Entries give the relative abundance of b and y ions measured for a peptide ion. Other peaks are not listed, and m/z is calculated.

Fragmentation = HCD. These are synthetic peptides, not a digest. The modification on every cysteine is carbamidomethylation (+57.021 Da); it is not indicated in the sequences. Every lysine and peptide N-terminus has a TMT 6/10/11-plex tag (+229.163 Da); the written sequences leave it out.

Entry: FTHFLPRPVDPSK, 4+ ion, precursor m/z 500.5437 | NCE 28
280.684 140 y3++
308.176 350 b3++
338.197 10 y4++
376.276 100 y1
376.889 10 b7+++
377.239 20 b1
381.710 430 b4++
438.252 190 b5++
442.262 10 b9+++
463.308 120 y2
478.286 140 b2
480.605 739 b10+++
486.779 30 b6++
507.963 20 y11+++
512.956 20 b11+++
541.966 20 b12+++
560.361 579 y3
562.835 999 y8++
564.829 10 b7++
615.345 300 b3
619.377 340 y9++
662.890 20 b9++
692.911 340 y10++
720.404 250 b10++
762.414 30 b4
871.509 20 y6
875.498 10 b5

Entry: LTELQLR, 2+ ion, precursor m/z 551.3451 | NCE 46
175.119 699 y1
288.203 90 y2
343.254 270 b1
416.262 40 y3
444.302 260 b2
529.346 220 y4
573.345 999 b3
686.429 290 b4
759.436 110 y6
814.487 80 b5

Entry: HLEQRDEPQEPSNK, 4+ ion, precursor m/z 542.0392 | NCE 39
184.118 30 b1++
240.660 20 b2++
245.663 10 y2++
289.179 20 y3++
305.182 110 b3++
336.852 110 b6+++
337.705 959 y4++
367.229 330 b1
369.211 20 b4++
376.276 470 y1
379.867 320 b7+++
412.217 470 b8+++
447.261 50 b5++
454.904 150 b9+++
476.914 20 y10+++
480.313 90 b2
490.319 659 y2
497.918 20 b10+++
504.775 420 b6++
569.296 999 b7++
577.351 759 y3
609.356 100 b3
617.823 250 b8++
674.403 629 y4
681.852 789 b9++
746.373 549 b10++
803.446 30 y5
1137.585 10 b7

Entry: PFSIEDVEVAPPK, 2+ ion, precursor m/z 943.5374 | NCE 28
376.276 110 y1
473.328 60 y2
474.291 50 b2
561.323 40 b3
570.381 999 y3
641.418 250 y4
674.407 70 b4
740.487 70 y5
803.450 60 b5
869.529 70 y6
918.477 200 b6
968.598 120 y7
1017.545 100 b7
1083.625 40 y8
1146.588 90 b8
1212.667 30 y9
1245.656 140 b9
1316.694 320 b10
1325.751 10 y10

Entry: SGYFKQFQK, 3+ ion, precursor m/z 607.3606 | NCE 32
317.202 519 b1
374.224 190 b2
376.276 909 y1
504.334 639 y2
521.310 999 b5++
537.287 260 b3
568.863 370 y5++
585.340 859 b6++
642.397 290 y6++
651.403 420 y3
658.874 370 b7++
684.355 110 b4
722.903 260 b8++
752.440 360 y8++
779.461 190 y4

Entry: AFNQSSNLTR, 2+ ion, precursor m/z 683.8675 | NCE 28
175.119 919 y1
276.167 100 y2
301.207 999 b1
448.276 470 b2
503.294 60 y4
562.319 300 b3
590.326 110 y5
677.358 280 y6
690.377 350 b4
777.409 290 b5
805.416 220 y7
864.441 210 b6
919.459 380 y8
978.484 430 b7
1066.528 699 y9
1091.568 270 b8
1192.616 380 b9

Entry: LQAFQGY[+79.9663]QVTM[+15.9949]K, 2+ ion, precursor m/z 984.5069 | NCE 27
343.254 999 b1
376.276 809 y1
471.313 949 b2
523.311 310 y2
542.350 829 b3
624.359 490 y3
689.418 779 b4
723.427 80 y4
817.477 719 b5
851.486 160 y5
874.498 220 b6
1117.528 150 b7
1151.537 380 y7
1245.587 120 b8
1426.664 180 y9
1445.703 80 b10
1497.701 140 y10

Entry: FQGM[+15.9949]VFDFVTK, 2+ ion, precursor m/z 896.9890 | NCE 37
376.276 804 y1
377.239 779 b1
477.323 999 y2
505.297 609 b2
562.319 390 b3
576.392 317 y3
709.354 146 b4
723.460 926 y4
808.422 73 b5
838.487 341 y5
955.491 24 b6
985.556 341 y6
1070.518 146 b7
1084.624 171 y7
1217.586 49 b8
1316.655 24 b9

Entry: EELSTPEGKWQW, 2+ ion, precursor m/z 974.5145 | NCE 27
333.156 10 y2
359.213 150 b1
488.255 260 b2
601.339 240 b3
688.371 250 b4
715.401 290 b9++
789.419 509 b5
808.440 380 b10++
872.470 999 b11++
876.493 30 y4
933.514 270 y5
1015.515 240 b7
1062.557 20 y6
1072.536 30 b8
1159.610 709 y7
1260.657 160 y8
1347.689 230 y9
1429.794 30 b9
1460.774 140 y10
1589.816 100 y11
1615.873 20 b10